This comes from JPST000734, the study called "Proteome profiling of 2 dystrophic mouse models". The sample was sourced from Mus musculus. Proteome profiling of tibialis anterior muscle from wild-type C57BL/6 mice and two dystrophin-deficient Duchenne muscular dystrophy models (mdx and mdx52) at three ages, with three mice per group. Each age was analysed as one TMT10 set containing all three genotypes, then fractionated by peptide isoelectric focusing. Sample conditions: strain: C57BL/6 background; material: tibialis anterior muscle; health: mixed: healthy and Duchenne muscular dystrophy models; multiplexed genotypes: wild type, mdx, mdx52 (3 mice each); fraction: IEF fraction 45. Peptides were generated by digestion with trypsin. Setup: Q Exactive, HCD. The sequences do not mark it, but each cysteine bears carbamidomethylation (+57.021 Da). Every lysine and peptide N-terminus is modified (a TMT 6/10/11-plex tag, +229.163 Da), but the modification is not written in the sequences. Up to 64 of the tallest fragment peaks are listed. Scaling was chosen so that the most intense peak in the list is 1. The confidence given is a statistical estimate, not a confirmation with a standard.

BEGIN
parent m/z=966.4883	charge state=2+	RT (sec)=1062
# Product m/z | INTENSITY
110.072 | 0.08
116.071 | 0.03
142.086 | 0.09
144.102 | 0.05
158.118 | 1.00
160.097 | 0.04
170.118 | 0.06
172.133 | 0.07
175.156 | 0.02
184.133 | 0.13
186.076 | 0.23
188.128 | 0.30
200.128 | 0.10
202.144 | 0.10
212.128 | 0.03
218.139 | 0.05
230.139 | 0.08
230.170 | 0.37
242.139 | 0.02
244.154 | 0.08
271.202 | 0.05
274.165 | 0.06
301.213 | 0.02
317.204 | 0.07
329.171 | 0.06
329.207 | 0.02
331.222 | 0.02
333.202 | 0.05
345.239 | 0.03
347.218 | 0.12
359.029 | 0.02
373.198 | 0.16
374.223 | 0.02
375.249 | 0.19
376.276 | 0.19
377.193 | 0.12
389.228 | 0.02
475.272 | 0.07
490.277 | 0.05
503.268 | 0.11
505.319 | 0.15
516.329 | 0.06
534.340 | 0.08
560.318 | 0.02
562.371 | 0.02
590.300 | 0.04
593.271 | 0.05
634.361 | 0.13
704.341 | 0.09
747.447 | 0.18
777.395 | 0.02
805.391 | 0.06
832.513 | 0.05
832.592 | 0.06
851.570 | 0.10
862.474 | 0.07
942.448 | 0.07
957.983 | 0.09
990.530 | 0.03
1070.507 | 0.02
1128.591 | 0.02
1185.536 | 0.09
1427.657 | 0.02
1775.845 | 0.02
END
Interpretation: SGESNTHQDIEEK
Match probability: 0.99
Molecular formula: C74[13C]8H132N20[15N]2O31
Mass error: -0.9 ppm
Protein match: ATP-dependent clpX-like chaperone, mitochondrial (Clpx, Q9JHS4)
Location: 464-476
Stretches of unproven order: none
Marked peaks: 376.276 -> y1, 505.319 -> y2, 634.361 -> y3, 747.447 -> y4, 862.474 -> y5, 990.530 -> y6, 317.204 -> b1, 374.223 -> b2, 503.268 -> b3, 590.300 -> b4, 704.341 -> b5, 805.391 -> b6, 942.448 -> b7, 1070.507 -> b8, 1185.536 -> b9, 593.271 -> b9(2+), 1427.657 -> b11, 475.272 -> a3, 777.395 -> a6, 957.983 -> prec-NH3(2+), 110.072 -> imm(H), 230.170 -> cleaved tag